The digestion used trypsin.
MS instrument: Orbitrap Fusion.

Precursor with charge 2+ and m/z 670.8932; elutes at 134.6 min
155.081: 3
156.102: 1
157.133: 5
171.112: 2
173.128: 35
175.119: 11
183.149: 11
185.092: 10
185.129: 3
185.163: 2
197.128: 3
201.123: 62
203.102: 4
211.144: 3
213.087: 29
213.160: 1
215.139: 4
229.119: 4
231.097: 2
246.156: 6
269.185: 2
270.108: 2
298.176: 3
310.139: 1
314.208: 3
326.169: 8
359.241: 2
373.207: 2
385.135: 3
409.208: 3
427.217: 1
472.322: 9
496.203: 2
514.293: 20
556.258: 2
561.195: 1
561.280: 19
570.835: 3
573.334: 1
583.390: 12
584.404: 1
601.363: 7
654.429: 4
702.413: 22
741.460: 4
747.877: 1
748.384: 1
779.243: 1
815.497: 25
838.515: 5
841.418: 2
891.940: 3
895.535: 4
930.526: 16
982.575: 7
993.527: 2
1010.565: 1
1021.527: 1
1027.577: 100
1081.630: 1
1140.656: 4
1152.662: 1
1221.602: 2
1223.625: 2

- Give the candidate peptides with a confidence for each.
  SLIPDITELLAR
Probability: 99%

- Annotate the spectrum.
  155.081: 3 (n/a)
156.102: 1 (n/a)
157.133: 5 (int(LA-CO))
171.112: 2 (n/a)
173.128: 35 (a2)
175.119: 11 (y1)
183.149: 11 (int(IP-CO))
185.092: 10 (int(PD-CO))
185.129: 3 (int(LA))
185.163: 2 (n/a)
197.128: 3 (int(IT-H2O))
201.123: 62 (b2)
203.102: 4 (int(TE-CO))
211.144: 3 (int(IP))
213.087: 29 (int(PD))
213.160: 1 (n/a)
215.139: 4 (int(IT))
229.119: 4 (int(DI))
231.097: 2 (int(TE))
246.156: 6 (y2)
269.185: 2 (n/a)
270.108: 2 (n/a)
298.176: 3 (n/a)
310.139: 1 (n/a)
314.208: 3 (b3)
326.169: 8 (int(IPD))
359.241: 2 (y3)
373.207: 2 (n/a)
385.135: 3 (n/a)
409.208: 3 (n/a)
427.217: 1 (int(PDIT))
472.322: 9 (y4)
496.203: 2 (n/a)
514.293: 20 (y9²⁺)
556.258: 2 (int(PDITE))
561.195: 1 (n/a)
561.280: 19 (n/a)
570.835: 3 (y10²⁺)
573.334: 1 (n/a)
583.390: 12 (n/a)
584.404: 1 (n/a)
601.363: 7 (y5)
654.429: 4 (n/a)
702.413: 22 (y6)
741.460: 4 (n/a)
747.877: 1 (n/a)
748.384: 1 (n/a)
779.243: 1 (n/a)
815.497: 25 (y7)
838.515: 5 (n/a)
841.418: 2 (n/a)
891.940: 3 (n/a)
895.535: 4 (n/a)
930.526: 16 (y8)
982.575: 7 (n/a)
993.527: 2 (n/a)
1010.565: 1 (n/a)
1021.527: 1 (n/a)
1027.577: 100 (y9)
1081.630: 1 (n/a)
1140.656: 4 (y10)
1152.662: 1 (n/a)
1221.602: 2 (n/a)
1223.625: 2 (n/a)

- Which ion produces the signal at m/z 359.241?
  m/z: 359.241 | Ion: y3 | Description: the last 3 residues (LAR), charge 1+

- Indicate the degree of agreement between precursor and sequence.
  Referenced to the computed m/z of 670.8928, the error is +0.5 ppm.

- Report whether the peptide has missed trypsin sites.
  None were missed.